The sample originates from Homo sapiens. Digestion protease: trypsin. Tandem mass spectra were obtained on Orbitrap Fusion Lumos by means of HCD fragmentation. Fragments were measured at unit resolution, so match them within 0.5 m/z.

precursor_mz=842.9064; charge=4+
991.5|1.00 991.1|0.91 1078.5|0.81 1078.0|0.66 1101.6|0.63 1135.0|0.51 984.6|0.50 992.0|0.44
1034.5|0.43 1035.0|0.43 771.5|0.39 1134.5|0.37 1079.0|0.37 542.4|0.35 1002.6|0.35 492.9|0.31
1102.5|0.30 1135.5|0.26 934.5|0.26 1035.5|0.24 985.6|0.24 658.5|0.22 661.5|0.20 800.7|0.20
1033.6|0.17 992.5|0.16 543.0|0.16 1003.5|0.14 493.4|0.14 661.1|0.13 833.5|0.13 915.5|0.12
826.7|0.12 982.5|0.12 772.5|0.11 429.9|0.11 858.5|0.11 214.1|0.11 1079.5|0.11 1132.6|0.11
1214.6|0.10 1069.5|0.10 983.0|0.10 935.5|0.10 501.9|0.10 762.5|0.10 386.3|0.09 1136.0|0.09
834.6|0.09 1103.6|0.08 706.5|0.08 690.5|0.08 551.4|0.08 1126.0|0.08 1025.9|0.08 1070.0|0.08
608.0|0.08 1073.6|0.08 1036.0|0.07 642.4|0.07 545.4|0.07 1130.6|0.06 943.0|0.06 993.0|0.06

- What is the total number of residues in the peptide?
  Residue count: 33.

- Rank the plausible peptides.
  RGSDELLSGSVLSSPNSNMSSMVVTANGNDSKK 99%

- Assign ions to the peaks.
  214.1: b2 | 386.3: b7++ | 429.9: b8++ | 501.9: b10++ | 545.4: b5 | 551.4: b11++ | 608.0: b12++ | 642.4: b13-H2O++ | 658.5: b6 | 661.1: y19+++ | 762.5: y7 | 771.5: b7 | 772.5: b7 M+1 | 800.7: b16++ | 833.5: y8 | 834.6: y8 M+1 | 858.5: b8 | 915.5: b9 | 934.5: y9 | 935.5: y9 M+1 | 984.6: b10-H2O | 991.1: y19++ | 1002.6: b10 | 1003.5: b10 M+1 | 1033.6: y10 | 1034.5: y20++ | 1073.6: a11 | 1078.5: y21++ | 1101.6: b11 | 1102.5: b11 M+1 | 1132.6: y11 | 1135.0: y22++ | 1214.6: b12

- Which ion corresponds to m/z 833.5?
  The m/z 833.5 peak is y8, meaning the last 8 residues (ANGNDSKK), charge 1+.

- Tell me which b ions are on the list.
  b2, b5, b6, b7, b8, b9, b10, b11, b12 and b16.

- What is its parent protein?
  Polypyrimidine tract-binding protein 2 (PTBP2, Q9UKA9), residues 14 to 46.